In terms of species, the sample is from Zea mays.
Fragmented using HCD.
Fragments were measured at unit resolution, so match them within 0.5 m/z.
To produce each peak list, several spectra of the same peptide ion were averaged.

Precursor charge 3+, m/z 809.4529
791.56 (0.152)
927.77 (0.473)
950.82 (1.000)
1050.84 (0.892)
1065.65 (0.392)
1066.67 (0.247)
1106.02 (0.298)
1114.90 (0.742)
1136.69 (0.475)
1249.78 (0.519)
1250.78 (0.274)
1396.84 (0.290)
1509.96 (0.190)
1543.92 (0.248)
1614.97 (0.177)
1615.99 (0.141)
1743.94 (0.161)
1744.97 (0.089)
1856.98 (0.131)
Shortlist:
1. VVQEAFFLASSGRPGPVLVDIPK 0.60
Ion assignments:
y18^2 950.82
y20^2 1050.84
y21-H2O^2 or y21-NH3^2 1106.02
y21^2 1114.90